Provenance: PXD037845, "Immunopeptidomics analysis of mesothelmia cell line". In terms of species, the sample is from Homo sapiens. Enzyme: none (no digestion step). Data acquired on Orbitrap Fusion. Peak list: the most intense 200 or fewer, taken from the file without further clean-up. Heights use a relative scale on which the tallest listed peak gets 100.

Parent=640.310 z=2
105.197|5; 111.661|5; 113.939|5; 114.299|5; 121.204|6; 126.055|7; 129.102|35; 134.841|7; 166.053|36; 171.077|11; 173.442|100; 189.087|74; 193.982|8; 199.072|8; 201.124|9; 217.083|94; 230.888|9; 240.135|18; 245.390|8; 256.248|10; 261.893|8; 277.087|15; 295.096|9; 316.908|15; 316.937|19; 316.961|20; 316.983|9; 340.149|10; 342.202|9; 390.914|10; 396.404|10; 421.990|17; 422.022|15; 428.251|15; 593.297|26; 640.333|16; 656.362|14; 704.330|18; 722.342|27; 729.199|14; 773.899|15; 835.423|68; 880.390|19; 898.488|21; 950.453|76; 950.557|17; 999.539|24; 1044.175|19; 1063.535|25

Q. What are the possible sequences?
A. SELDLEKGLEM(ox)
Assignment confidence: almost certain, 99%
Also possible: none in contention

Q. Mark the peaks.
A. 166.053 y1, 295.096 y2, 593.297 y5, 722.342 y6, 835.423 y7, 950.453 y8, 1063.535 y9, 217.083 b2, 277.087 y2-H2O, 704.330 y6-H2O, 999.539 y9-CH4SO, 199.072 b2-H2O, 189.087 a2, 342.202 internal LDL, 428.251 internal LEKG

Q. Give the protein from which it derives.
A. Breakpoint cluster region protein (BCR, P11274), residues 488 to 498.

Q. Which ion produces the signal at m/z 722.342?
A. The annotation at m/z 722.342 is y6, which stands for the last 6 residues (EKGLEM), charge 1+.

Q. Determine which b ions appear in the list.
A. b2.

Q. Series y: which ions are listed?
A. y1, y2, y5, y6, y7, y8 and y9.